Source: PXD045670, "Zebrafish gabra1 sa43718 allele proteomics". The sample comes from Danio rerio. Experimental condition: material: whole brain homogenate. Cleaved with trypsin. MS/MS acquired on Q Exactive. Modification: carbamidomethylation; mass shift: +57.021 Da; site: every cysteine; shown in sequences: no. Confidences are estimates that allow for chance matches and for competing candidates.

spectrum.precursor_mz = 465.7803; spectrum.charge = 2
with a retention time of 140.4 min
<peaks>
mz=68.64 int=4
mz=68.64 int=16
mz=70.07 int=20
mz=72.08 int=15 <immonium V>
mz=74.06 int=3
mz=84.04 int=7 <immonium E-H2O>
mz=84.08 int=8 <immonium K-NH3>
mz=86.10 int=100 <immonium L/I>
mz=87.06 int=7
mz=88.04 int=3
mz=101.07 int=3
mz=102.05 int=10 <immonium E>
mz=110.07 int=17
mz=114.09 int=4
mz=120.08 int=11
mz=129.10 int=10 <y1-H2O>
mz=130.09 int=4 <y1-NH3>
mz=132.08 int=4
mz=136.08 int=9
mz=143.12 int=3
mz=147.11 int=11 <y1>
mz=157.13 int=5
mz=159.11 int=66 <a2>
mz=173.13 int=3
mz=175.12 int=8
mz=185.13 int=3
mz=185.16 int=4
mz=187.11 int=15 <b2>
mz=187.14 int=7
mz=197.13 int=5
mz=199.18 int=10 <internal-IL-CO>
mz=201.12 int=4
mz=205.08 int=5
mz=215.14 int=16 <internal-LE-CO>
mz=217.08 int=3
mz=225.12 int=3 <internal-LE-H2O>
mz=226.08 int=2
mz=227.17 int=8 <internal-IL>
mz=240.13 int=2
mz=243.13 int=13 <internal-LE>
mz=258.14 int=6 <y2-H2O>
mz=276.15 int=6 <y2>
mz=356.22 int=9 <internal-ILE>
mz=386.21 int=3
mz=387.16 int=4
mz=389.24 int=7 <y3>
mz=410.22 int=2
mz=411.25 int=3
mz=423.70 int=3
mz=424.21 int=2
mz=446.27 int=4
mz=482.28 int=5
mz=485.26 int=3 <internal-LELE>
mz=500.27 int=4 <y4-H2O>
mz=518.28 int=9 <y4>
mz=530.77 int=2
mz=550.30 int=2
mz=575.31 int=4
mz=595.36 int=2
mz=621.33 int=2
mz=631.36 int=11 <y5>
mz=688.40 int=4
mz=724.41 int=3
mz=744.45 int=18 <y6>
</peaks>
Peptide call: SVILELEK - 0.99
Modifications: none | Molecular formula: C42H75N9O14 | Monoisotopic mass: 929.5433 Da | Matched intensity: 65% | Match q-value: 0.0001 | Neutral mass: 929.546 Da | Residues whose order the peaks leave open: S1-V2